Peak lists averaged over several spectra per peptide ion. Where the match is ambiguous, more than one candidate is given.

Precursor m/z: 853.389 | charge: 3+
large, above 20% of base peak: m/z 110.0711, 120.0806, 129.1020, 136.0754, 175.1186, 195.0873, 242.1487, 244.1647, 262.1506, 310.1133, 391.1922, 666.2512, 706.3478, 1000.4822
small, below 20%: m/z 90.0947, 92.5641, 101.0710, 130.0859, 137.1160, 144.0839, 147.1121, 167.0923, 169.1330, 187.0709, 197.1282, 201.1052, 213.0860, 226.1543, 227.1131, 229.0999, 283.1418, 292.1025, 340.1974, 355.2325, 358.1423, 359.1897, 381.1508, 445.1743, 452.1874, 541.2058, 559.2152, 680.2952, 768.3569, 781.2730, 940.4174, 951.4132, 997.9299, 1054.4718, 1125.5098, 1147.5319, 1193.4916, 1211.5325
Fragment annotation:
ion	m/z
imm H	110.0711
a2	167.0923
y1	175.1186
b2	195.0873
y2	262.1506
b6^2+	283.1418
b3-H2O	292.1025
b3	310.1133
b4	381.1508
y3	391.1922
b5	452.1874
y6	666.2512
b7	680.2952
Likeliest peptide: HGDAALDAASDSVRPLTTNGCDESR
Est. probability: 0.90
Next best: -
Modified residues: none
Molecular formula: C101H164N34O42S
Intensity explained: 39%
Cleavages seen: 10 of 24
From protein: Phosphohistidine phosphatase SixA (sixA, P76502)
Residues: 8-32
Order taken from the database: H1-G2, A8-N19, G20-D22

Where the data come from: Species: Escherichia coli. MS/MS fragmentation: HCD.